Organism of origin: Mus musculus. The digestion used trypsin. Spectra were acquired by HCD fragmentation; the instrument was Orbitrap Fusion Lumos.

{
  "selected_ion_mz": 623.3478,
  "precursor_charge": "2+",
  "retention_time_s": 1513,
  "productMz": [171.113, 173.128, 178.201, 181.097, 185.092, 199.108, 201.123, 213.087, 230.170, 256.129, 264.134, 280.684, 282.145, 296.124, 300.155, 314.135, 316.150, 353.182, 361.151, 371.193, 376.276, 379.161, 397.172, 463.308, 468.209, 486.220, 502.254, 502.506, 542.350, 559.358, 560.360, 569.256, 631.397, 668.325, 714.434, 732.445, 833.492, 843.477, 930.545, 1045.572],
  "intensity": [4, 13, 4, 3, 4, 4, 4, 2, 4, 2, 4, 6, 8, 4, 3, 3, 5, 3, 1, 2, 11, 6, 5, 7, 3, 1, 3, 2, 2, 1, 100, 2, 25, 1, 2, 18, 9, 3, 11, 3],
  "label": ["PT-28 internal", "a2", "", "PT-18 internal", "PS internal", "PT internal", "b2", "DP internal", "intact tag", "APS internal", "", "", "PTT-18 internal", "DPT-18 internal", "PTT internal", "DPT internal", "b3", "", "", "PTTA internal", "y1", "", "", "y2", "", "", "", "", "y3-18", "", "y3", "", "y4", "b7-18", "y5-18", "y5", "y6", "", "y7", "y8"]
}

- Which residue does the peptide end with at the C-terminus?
  The residue is lysine (K).

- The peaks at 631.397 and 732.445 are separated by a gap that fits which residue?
  The gap amounts to 101.048; the matching residue is threonine (T) at residue mass 101.048.

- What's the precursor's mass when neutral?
  Result 1244.681 Da; calc: (m/z − 1.00728) × 2.

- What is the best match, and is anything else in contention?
  * TVDPTTAPSK(tmt)	confident

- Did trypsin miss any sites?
  Zero.

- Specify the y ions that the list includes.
  y1, y2, y3, y4, y5, y6, y7 and y8.